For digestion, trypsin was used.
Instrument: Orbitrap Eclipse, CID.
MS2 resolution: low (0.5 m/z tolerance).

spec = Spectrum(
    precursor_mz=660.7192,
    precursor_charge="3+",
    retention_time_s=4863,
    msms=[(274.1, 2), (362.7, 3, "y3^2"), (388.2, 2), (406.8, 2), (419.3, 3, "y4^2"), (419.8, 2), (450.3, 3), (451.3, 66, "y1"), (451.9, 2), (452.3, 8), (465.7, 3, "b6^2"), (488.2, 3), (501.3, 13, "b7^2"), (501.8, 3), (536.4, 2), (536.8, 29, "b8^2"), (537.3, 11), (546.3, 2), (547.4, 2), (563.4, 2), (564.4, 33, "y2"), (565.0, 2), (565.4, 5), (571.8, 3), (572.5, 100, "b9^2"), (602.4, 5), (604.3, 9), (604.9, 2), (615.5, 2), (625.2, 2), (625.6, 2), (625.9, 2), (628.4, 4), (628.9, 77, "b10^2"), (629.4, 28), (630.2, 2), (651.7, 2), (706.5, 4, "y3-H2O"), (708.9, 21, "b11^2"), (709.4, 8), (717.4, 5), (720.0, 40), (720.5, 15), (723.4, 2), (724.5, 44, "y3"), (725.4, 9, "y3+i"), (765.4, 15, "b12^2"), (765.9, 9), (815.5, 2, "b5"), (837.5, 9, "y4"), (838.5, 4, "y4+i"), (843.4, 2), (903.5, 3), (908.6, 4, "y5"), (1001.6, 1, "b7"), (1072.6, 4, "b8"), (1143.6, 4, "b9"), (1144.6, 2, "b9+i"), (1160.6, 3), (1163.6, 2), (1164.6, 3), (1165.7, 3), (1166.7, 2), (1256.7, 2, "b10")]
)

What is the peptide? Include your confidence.
[TMTpro]-PNVTVDAAALC[Carbamidomethyl]LK[TMTpro] [confident]

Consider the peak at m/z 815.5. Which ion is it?
m/z 815.5 is b5: the first 5 residues (PNVTV), charge 1+.

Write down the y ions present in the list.
y1, y2, y3, y4 and y5.

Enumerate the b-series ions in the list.
b5, b6, b7, b8, b9, b10, b11 and b12.

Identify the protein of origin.
Gamma-glutamyl phosphate reductase (proA, A0A291Q8B3), residues 137 to 149.